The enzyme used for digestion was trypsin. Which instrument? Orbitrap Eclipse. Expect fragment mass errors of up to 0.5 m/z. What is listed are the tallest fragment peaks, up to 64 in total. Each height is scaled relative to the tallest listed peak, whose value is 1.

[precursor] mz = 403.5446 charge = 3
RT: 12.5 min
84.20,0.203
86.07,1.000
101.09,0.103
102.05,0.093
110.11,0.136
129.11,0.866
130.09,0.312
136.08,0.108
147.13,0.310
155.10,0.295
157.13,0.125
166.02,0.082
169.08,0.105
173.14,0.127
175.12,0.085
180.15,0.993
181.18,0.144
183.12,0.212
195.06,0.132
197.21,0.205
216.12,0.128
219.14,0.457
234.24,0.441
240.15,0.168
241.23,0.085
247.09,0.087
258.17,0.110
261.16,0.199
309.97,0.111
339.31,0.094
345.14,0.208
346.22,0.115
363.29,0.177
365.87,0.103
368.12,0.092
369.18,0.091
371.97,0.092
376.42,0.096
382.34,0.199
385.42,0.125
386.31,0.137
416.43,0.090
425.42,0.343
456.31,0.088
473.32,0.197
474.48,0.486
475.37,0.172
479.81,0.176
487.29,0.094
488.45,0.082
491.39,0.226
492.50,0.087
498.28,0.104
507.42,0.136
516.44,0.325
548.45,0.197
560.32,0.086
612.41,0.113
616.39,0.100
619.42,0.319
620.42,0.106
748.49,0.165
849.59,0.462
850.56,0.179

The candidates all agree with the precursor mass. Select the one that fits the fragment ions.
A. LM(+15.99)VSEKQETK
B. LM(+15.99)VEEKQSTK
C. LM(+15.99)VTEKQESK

Answer: C (LM(+15.99)VTEKQESK). A count of matched b and y ions gives 7 for A, 6 for B and 13 for C.

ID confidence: near certain
Peak labels: 86.07: imm(L/I), 129.11: y1-H2O, 147.13: y1, 234.24: y2, 261.16: b2, 363.29: y3, 425.42: y7++, 473.32: y4-H2O, 491.39: y4, 492.50: y4 M+1, 548.45: y9++, 619.42: y5, 620.42: y5 M+1, 748.49: y6, 849.59: y7, 850.56: y7 M+1